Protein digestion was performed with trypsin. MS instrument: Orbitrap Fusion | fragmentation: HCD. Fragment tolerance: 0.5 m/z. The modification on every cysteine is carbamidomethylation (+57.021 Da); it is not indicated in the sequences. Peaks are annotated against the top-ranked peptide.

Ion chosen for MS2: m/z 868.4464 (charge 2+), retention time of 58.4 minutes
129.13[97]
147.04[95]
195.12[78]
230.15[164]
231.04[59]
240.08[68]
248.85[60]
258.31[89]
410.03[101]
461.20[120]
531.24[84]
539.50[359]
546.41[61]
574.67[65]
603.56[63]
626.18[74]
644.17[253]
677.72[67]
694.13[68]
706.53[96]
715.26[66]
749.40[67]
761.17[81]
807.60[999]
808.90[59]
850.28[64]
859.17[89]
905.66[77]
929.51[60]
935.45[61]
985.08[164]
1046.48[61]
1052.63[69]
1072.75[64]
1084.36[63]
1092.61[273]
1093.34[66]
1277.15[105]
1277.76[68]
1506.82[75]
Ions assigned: 147.04 (y1+); 461.20 (y4+); 929.51 (y8+); 1092.61 (y9+); 603.56 (y10++); 1506.82 (y13+); 230.15 (b2+); 531.24 (b5+); 644.17 (b6+); 807.60 (b7+); 935.45 (b8+); 129.13 (y1-H2O+); 258.31 (y2-NH3+); 808.90 (y14-H2O++); 626.18 (b6-H2O+); 1046.48 (b9-NH3+)
Rank 1: TQTEALYQQVLDAQK 99%
PTMs: none
Molecular formula: C75H122N20O27
Share of listed intensity explained: 55%
Backbone bonds with an ion: 7 of 14
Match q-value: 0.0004
Precursor neutral mass: 1734.878 Da
Stretches of unproven order: T1-Q2, T3-A5, Q9-L11, D12-Q14